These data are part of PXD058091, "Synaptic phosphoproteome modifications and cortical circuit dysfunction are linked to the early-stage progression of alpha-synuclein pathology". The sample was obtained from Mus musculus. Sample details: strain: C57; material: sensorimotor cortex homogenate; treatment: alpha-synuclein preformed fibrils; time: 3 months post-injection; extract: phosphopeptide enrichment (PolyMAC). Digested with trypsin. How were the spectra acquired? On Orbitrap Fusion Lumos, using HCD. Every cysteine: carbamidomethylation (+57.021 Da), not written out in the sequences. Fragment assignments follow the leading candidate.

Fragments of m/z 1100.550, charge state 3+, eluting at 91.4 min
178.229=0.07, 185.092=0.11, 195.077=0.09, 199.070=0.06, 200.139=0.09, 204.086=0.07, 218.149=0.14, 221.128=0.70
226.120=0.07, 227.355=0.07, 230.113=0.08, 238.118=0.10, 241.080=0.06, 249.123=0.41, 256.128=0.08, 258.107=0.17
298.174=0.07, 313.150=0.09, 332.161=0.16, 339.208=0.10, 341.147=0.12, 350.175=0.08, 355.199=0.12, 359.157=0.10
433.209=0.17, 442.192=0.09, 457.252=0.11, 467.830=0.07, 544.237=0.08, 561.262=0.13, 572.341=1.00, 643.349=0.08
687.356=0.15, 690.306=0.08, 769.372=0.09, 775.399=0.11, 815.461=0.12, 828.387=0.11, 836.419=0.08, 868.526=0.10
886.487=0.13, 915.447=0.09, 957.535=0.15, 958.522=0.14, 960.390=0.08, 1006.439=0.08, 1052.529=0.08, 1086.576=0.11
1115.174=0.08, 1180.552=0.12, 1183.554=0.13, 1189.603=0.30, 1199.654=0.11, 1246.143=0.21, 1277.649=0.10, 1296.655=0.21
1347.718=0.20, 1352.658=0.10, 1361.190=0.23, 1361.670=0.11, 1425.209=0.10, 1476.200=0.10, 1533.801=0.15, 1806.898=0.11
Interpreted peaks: none made
Leading candidate: unassigned